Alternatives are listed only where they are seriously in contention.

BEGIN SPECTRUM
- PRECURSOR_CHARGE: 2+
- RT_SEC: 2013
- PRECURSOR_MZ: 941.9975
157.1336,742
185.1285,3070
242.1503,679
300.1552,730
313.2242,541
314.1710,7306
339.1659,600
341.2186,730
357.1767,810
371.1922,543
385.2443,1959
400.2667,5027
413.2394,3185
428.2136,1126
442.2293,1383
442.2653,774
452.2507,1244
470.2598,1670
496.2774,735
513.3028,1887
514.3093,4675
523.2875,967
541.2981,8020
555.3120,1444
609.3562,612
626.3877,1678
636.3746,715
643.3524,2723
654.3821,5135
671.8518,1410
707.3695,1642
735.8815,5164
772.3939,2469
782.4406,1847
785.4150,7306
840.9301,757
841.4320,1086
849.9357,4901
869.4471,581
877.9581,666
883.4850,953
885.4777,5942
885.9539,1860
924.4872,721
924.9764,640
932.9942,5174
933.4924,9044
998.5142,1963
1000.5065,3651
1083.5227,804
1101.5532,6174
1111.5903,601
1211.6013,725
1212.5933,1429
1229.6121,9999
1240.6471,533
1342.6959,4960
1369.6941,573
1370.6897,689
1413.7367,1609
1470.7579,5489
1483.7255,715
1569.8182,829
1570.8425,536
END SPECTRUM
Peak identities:
400.2667,y3 +PRK
514.3093,y4 +N
643.3524,y5 +E
772.3939,y6 +E
885.4777,y7 +L
1000.5065,y8 +D
1101.5532,y9 +T
1229.6121,y10 +Q
1342.6959,y11 +I
671.8518,y11^2+
1413.7367,y12 +A
707.3695,y12^2+
1470.7579,y13 +G
735.8815,y13^2+
1569.8182,y14 +V
785.4150,y14^2+
849.9357,y15^2+ +E
185.1285,b2 +LA
314.1710,b3 +E
413.2394,b4 +V
470.2598,b5 +G
541.2981,b6 +A
654.3821,b7 +I
782.4406,b8 +Q
883.4850,b9 +T
998.5142,b10 +D
1111.5903,b11 +L
1240.6471,b12 +E
1369.6941,b13 +E
1483.7255,b14 +N
1211.6013,y10-18
1212.5933,y10-17
840.9301,y15-18^2+
452.2507,b5-18
523.2875,b6-18
636.3746,b7-18
157.1336,a2
385.2443,a4
442.2653,a5
513.3028,a6
626.3877,a7
932.9942,precursor-18^2+
933.4924,precursor-17^2+
242.1503,int(IQ)
300.1552,int(AEV)
341.2186,int(VGAI)
357.1767,int(AEVG)
841.4320,y15-18^2+ 13C
1370.6897,b13 13C
ID: LAEVGAIQTDLEENPRK
Match confidence: 0.99
Close rivals: nothing close
Modifications: none
Elemental formula: C80H135N23O29
Calculated monoisotopic mass: 1881.9796 Da
Error: +0.4 ppm
Share of listed intensity explained: 92%
Precursor neutral mass: 1881.980 Da
Stretches of unproven order: L1-A2, P15-K17

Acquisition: The sample: run type: standard. Precursors were fragmented using HCD. Origin: chemical peptide synthesis.